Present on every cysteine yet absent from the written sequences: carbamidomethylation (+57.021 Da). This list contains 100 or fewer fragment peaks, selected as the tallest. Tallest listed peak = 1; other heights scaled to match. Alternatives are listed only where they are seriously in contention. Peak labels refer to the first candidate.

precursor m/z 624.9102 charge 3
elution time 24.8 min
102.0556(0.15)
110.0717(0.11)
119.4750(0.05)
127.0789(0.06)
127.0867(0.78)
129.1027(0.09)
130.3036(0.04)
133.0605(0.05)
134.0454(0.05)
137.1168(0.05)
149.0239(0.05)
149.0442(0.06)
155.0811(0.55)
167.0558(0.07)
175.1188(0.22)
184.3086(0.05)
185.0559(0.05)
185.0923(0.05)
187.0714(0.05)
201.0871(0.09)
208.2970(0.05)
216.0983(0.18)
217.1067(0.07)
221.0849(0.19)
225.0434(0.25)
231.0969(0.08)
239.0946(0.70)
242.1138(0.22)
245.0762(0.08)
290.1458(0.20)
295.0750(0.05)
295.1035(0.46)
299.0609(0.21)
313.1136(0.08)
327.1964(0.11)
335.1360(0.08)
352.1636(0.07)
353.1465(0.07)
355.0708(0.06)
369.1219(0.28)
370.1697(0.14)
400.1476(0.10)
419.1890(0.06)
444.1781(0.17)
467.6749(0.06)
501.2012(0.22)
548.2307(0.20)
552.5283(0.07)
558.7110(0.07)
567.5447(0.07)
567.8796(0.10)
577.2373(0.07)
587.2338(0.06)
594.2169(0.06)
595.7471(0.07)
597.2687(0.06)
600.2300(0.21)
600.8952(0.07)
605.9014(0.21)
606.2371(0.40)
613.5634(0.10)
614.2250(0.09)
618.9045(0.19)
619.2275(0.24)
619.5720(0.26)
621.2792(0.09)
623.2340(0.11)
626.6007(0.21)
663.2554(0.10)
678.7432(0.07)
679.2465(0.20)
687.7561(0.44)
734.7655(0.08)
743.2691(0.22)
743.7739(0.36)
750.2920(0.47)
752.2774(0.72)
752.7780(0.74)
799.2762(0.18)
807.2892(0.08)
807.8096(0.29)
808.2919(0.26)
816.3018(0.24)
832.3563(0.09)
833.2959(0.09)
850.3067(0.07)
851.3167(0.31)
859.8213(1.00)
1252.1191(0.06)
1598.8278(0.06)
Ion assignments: [(102.0556, "imm. E"), (110.0717, "imm. H"), (127.0867, "a2"), (155.0811, "b2"), (175.1188, "y1"), (185.0923, "internal PS"), (216.0983, "internal SQ"), (242.1138, "b3"), (245.0762, "internal ED"), (290.1458, "y2"), (352.1636, "b4-H2O"), (353.1465, "b4-NH3"), (370.1697, "b4"), (419.1890, "y3"), (444.1781, "y7 2+"), (501.2012, "y8 2+"), (548.2307, "y4"), (558.7110, "y9 2+"), (605.9014, "y15 3+"), (606.2371, "y15 3+ isotope"), (614.2250, "y10-H2O 2+"), (618.9045, "precursor-H2O 3+"), (619.2275, "precursor-NH3 3+"), (623.2340, "y10 2+"), (663.2554, "y5"), (678.7432, "y11-H2O 2+"), (679.2465, "y11-NH3 2+"), (687.7561, "y11 2+"), (743.2691, "y12-H2O 2+"), (743.7739, "y12-H2O 2+ isotope"), (750.2920, "y6"), (752.2774, "y12 2+"), (752.7780, "y12 2+ isotope"), (816.3018, "y13 2+"), (851.3167, "y14-NH3 2+"), (859.8213, "y14 2+")]
Assignment: GPSQEEEDNHSDEEDR
Estimated confidence: 0.99
Could also be: none close
PTMs: none
Monoisotopic mass: 1871.7042 Da
Explained intensity: 60%
Bond coverage: 15 of 15
Species: Homo sapiens
Measured neutral mass: 1871.709 Da
Stretches of unproven order: none

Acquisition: The specimen is from Homo sapiens. Conditions of this sample: material: prostate tissue, FFPE radical prostatectomy; extract: whole cell protein extract, FASP digest; method: super-SILAC spike-in, SAX fractionation, Q Exactive. The digesting enzyme was trypsin. Precursor fragmentation: HCD.